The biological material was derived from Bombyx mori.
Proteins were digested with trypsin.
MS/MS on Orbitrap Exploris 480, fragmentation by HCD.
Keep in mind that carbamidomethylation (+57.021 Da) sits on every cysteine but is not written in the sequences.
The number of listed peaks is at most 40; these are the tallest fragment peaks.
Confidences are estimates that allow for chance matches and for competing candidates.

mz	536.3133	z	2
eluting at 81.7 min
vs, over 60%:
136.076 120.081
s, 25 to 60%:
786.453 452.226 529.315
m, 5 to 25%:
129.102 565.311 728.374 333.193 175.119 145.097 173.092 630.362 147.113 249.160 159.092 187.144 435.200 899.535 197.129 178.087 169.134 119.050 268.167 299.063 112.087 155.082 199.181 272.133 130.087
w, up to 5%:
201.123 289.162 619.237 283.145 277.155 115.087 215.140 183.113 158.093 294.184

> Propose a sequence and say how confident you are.
ATLGVTPVWK (99%)

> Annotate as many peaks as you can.
786.453 y7, 529.315 y4, 129.102 y1-H2O, 333.193 y2, 145.097 a2, 173.092 b2, 630.362 y5, 147.113 y1, 159.092 Imm-W, 899.535 y8, 268.167 b3-H2O, 155.082 b2-H2O, 130.087 y1-NH3

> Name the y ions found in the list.
y1, y2, y4, y5, y7 and y8.